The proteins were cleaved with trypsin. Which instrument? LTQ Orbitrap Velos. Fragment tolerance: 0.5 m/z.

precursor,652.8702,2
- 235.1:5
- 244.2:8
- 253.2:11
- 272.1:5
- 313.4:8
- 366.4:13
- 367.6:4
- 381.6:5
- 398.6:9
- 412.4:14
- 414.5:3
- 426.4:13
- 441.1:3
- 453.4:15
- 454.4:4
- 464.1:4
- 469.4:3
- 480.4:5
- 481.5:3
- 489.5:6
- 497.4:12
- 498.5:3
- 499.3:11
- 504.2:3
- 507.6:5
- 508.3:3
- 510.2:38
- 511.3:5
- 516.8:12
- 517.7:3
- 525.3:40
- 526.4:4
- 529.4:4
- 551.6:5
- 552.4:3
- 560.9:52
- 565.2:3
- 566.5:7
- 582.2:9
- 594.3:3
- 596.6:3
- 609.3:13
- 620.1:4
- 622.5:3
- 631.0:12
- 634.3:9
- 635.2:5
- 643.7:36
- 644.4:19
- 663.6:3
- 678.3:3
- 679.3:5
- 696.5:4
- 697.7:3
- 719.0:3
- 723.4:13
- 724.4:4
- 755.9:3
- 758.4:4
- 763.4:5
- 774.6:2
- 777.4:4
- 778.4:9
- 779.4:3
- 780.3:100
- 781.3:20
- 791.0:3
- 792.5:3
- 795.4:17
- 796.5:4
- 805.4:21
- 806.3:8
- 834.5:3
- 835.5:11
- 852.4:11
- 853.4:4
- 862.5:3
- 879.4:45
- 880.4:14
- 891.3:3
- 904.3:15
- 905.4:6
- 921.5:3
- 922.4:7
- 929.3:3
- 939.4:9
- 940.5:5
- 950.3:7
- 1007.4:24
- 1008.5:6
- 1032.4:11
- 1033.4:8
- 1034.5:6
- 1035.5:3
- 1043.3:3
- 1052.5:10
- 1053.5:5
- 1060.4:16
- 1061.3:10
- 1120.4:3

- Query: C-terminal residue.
  That is histidine (H).

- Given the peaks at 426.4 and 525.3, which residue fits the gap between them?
  Delta = 98.9; match: valine (V) (residue mass 99.1).

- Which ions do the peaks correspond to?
  235.1 y2-H2O
253.2 y2
366.4 y3
367.6 y3 iso1
426.4 b5
453.4 y4
454.4 y4 iso1
497.4 a6
510.2 y5
511.3 y5 iso1
525.3 b6
526.4 b6 iso1
560.9 y12++
582.2 b7
609.3 y6
643.7 precursor-H2O++
678.3 b8-H2O
679.3 b8-NH3
696.5 b8
723.4 y7
724.4 y7 iso1
763.4 y8-NH3
777.4 b9-H2O
778.4 b9-NH3
779.4 b9-NH3 iso1
780.3 y8
781.3 y8 iso1
795.4 b9
796.5 b9 iso1
834.5 b10-H2O
835.5 b10-NH3
852.4 b10
853.4 b10 iso1
879.4 y9
880.4 y9 iso1
921.5 b11-H2O
922.4 b11-NH3
939.4 b11
940.5 b11 iso1
1007.4 y11
1008.5 y11 iso1
1052.5 b12
1053.5 b12 iso1

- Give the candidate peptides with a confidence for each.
  - LALGAVGNVGSLPH: 0.99